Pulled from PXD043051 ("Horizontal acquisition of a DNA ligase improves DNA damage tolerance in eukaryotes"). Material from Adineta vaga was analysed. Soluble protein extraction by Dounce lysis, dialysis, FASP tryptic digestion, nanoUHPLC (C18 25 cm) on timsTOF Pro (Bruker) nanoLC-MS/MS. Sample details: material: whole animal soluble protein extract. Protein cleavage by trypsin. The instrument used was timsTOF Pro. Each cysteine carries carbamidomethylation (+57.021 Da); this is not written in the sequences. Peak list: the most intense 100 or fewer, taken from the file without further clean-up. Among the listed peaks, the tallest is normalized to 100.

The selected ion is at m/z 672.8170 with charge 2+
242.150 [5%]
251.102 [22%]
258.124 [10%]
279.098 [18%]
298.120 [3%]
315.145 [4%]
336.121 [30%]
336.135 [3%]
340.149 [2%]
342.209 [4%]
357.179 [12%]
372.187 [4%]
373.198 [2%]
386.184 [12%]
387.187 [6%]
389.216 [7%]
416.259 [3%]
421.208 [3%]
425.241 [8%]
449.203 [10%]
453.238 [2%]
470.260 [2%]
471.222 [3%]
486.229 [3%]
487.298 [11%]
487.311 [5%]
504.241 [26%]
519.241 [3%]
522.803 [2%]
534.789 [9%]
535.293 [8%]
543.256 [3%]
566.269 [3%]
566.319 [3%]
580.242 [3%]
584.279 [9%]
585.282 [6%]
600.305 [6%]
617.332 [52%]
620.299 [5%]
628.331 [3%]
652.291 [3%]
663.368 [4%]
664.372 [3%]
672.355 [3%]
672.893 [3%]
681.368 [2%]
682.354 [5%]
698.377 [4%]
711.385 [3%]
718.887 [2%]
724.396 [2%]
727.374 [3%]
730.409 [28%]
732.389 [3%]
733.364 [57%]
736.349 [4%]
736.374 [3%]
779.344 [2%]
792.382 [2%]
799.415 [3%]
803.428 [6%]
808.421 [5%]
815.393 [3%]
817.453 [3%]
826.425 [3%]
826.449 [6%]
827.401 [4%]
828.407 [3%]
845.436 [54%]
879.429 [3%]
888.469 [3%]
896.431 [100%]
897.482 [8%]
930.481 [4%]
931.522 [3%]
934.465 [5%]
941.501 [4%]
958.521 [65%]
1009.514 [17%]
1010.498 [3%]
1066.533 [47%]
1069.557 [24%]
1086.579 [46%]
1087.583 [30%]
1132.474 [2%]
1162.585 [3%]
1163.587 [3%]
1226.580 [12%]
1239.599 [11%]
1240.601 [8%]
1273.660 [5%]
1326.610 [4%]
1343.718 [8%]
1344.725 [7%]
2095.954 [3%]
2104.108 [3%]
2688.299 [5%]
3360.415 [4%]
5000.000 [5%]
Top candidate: DYGLYDMAQLR, probability 0.99
Elemental formula: C59H89N15O19S
Calculated mass: 1343.6180 Da
Precursor mass error: +1.1 ppm
Explained intensity: 31%
Backbone bonds with an ion: 6 of 10
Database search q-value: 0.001
Neutral mass: 1343.619 Da
Peak identities:
- y7+, 896.431
- y6+, 733.364
- y9+, 1066.533
- b3+, 336.121
- a2+, 251.102
- b2+, 279.098
- y8+, 1009.514
- y4+, 487.298
- b4+, 449.203
- y3+, 416.259
- a4+, 421.208